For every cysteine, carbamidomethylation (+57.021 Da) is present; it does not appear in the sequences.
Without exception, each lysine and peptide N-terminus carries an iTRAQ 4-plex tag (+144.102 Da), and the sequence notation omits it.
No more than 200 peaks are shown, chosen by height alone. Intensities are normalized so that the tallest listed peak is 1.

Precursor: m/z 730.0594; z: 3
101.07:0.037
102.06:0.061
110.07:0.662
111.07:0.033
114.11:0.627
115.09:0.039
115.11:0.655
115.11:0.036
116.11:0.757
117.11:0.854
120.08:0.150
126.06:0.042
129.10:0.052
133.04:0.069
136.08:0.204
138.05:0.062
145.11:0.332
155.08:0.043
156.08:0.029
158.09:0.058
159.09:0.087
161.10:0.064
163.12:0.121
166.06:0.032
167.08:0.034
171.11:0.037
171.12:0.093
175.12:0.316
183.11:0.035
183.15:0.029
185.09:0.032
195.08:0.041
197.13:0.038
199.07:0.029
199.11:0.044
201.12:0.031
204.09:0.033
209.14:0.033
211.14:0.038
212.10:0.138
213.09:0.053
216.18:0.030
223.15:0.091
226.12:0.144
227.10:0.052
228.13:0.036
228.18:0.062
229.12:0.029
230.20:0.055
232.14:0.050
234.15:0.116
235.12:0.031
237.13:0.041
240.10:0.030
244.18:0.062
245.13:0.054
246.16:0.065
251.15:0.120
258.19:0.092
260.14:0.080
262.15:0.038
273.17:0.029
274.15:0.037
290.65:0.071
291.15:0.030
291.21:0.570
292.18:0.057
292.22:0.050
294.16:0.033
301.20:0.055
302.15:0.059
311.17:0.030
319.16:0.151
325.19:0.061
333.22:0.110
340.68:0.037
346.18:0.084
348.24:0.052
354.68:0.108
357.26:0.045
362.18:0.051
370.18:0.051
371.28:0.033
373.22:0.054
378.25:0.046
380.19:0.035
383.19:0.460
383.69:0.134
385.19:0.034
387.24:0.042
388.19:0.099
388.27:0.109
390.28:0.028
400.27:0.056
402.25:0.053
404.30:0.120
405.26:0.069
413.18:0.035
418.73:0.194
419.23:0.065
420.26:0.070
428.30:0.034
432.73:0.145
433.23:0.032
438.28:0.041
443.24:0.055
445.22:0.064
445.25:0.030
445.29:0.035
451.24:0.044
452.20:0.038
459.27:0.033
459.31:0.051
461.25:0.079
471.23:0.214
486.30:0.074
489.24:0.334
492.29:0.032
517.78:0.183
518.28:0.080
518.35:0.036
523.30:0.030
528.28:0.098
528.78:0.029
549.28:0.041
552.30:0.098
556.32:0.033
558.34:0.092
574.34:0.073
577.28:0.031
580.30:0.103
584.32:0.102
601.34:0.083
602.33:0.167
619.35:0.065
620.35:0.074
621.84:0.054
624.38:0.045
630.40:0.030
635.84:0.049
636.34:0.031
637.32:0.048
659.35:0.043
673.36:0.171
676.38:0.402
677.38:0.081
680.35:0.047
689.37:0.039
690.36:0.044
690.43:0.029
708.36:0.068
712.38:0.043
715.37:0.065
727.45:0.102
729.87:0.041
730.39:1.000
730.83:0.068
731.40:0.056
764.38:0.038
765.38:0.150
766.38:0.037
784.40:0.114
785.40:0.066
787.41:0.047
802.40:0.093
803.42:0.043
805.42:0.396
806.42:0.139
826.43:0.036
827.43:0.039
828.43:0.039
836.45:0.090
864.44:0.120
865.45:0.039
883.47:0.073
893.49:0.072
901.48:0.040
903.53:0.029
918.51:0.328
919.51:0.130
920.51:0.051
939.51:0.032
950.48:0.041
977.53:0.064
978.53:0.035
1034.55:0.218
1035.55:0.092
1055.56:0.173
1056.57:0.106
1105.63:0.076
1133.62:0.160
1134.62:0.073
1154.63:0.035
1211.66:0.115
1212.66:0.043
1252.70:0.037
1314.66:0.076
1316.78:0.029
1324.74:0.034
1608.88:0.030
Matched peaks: y1 +R at 175.12, y2 +S at 262.15, y5 +PFI at 619.35, y6 +G at 676.38, y7 +E at 805.42, y8 +L at 918.51, y9 +H at 1055.56, y9 2+ at 528.28, y10 +V at 1154.63, y11 +G at 1211.66, y12 +L at 1324.74, y16 at 1608.88, b1 +S at 232.14, b3 +GG at 346.18, b4 +P at 443.24, b5 +H at 580.30, b5 2+ at 290.65, b6 +G at 637.32, b6 2+ at 319.16, b7 +A at 708.36, b7 2+ at 354.68, b8 +G at 765.38, b8 2+ at 383.19, b9 +V at 864.44, b9 2+ at 432.73, b10 +L at 977.53, b11 +G at 1034.55, b11 2+ at 517.78, b12 +V at 1133.62, b13 2+ +H at 635.84, y1-NH3 at 158.09, y2-NH3 at 245.13, y5-NH3 at 602.33, y6-NH3 at 659.35, y7-H2O at 787.41, y8-NH3 at 901.48, y8-NH3 2+ at 451.24, a5 at 552.30, a9 at 836.45, a12 at 1105.63, int(GP) at 155.08, int(LG) at 171.11, int(IS-H2O) at 183.11, int(IS) at 201.12, int(VH-CO) at 209.14, int(GGP) at 212.10, int(HL-CO) at 223.15, int(AGV) at 228.13, int(PH) at 235.12, int(VH) at 237.13, int(HL) at 251.15, int(GVH) at 294.16, int(GPF) at 302.15, int(HLE-H2O) at 362.18, int(HLE) at 380.19, E immonium at 102.06, H immonium at 110.07, F immonium at 120.08, tag ion at 145.11, reporter at 114.11, reporter at 115.11, reporter at 115.11, reporter at 116.11, reporter at 117.11, H immonium 13C at 111.07, b5 2+ 13C at 291.15, b8 2+ 13C at 383.69, b9 2+ 13C at 433.23, b11 2+ 13C at 518.28, y9 2+ 13C at 528.78, b13 2+ 13C at 636.34, y6 13C at 677.38, b8 13C at 766.38, y7 13C at 806.42, b9 13C at 865.45, y8 13C at 919.51, y8 13C2 at 920.51, b10 13C at 978.53, b11 13C at 1035.55, y9 13C at 1056.57, b12 13C at 1134.62, y11 13C at 1212.66
First choice: SGGPHGAGVLGVHLEGPFISR
Probability: 99%
Modifications: only the fixed ones; Elemental formula: C95[13C]3H154N29[15N]O27; Share of listed intensity explained: 56%; Bond coverage: 17 of 20; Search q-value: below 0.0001; Observed mass: 2187.156 Da

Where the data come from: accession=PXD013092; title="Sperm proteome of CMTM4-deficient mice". The sample material stems from Mus musculus. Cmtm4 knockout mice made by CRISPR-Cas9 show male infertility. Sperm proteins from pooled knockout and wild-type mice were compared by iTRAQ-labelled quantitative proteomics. Experimental condition: material: sperm; itraq mix: Cmtm4 knockout and wild type. Digestion: trypsin. Spectrometer: Q Exactive.